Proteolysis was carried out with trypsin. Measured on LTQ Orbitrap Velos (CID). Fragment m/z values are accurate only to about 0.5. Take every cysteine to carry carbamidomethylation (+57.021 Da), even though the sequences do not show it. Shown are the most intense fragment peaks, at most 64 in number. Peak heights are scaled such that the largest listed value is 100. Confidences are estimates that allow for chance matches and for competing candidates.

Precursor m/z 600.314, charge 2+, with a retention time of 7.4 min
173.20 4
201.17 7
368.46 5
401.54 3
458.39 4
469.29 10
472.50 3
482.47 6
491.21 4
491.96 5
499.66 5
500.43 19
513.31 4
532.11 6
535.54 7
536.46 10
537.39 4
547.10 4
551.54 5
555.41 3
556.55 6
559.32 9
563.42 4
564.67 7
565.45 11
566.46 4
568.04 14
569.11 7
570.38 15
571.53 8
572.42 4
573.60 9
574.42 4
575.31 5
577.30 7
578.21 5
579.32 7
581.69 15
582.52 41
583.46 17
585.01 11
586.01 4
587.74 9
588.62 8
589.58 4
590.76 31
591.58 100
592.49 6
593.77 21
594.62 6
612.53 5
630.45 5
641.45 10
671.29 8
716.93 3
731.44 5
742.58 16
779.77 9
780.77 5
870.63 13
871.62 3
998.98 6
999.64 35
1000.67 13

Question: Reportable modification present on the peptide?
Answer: Yes, a heavy SILAC label on K11.

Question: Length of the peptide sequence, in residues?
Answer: 11 residues in total.

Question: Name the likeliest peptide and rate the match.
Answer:
* TVEQTATTTNK(+6.02), 99%

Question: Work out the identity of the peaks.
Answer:
368.46: y3
469.29: y4
570.38: y5
641.45: y6
742.58: y7
870.63: y8
999.64: y9
500.43: y9++
201.17: b2
458.39: b4
559.32: b5
630.45: b6
731.44: b7
612.53: b6-H2O
173.20: a2
591.58: precursor-H2O++
871.62: y8 M+1
1000.67: y9 M+1

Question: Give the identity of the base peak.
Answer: The peak at m/z 591.58 is assigned to precursor-H2O++, which represents the whole peptide after loss of water.

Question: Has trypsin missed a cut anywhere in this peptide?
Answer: Missed sites: 0.

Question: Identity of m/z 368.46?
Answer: Ion y3 is the peak at m/z 368.46: the last 3 residues (TNK), charge 1+.

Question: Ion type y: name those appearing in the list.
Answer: y3, y4, y5, y6, y7, y8 and y9.